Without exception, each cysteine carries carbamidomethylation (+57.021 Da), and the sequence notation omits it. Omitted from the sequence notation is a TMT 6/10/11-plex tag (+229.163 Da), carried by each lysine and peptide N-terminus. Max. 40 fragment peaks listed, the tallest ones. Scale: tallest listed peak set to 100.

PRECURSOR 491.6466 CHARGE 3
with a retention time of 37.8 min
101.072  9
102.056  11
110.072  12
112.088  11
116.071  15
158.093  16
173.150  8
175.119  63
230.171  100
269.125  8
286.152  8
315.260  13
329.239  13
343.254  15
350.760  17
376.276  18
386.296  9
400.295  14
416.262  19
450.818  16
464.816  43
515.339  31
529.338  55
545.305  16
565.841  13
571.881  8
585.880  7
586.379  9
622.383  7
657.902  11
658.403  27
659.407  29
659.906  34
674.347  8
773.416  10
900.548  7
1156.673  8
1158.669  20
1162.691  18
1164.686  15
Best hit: IKVEELQR (99%)
Modified residues: only the fixed ones
Theoretical neutral mass: 1471.9128 Da
Precursor mass error: +3.5 ppm
Intensity explained: 59%
From protein: Myosin-7B (Myh7b, A2AQP0)
Location: 1268-1275
Taxon: Mus musculus
Neutral mass: 1471.918 Da
Order not shown by the fragments: none
Fragment ions: y1 (175.119); y3 (416.262); y4 (545.305); y5 (674.347); y6 (773.416); y7²⁺ (565.841); b1 (343.254); b2²⁺ (350.760); b3²⁺ (400.295); b4²⁺ (464.816); b5²⁺ (529.338); b6²⁺ (585.880); y1-NH3 (158.093); y2-NH3 (286.152); a1 (315.260); internal KVE (586.379); immonium Q (101.072); immonium E (102.056); immonium R-NH3 (112.088); tag ion (230.171)

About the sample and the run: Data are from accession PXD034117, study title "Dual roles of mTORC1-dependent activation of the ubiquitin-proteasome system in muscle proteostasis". Sample organism: Mus musculus. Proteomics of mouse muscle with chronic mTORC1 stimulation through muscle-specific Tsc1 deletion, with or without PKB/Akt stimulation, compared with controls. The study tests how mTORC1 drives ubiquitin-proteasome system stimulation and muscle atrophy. Sample details: material: skeletal muscle. The proteins had been digested by trypsin. Note that the instrument was Q Exactive HF.